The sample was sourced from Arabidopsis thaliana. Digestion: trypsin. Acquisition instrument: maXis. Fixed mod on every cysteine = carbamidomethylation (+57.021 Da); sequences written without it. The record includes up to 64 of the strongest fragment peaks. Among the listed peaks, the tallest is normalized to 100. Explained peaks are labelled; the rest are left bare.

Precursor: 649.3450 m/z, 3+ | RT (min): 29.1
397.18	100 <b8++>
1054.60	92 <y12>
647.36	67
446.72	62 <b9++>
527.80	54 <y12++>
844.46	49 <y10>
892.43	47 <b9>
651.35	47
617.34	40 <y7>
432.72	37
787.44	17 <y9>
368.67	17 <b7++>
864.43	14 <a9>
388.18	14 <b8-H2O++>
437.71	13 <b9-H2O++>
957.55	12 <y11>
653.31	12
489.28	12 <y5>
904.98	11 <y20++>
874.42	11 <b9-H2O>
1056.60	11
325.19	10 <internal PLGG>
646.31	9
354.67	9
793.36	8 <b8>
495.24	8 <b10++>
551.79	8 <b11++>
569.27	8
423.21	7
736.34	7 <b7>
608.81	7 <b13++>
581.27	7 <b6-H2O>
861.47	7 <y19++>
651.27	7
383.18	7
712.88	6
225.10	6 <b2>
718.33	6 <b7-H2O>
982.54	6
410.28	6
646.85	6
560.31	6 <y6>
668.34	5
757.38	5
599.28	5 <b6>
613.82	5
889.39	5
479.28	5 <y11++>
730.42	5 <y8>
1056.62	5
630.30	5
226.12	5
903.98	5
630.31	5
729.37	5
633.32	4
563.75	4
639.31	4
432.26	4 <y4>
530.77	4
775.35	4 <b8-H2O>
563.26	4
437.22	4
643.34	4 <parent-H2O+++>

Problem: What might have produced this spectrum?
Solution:
* HSVTSSHGVPLGGIGAGSIGR (confidence 0.99)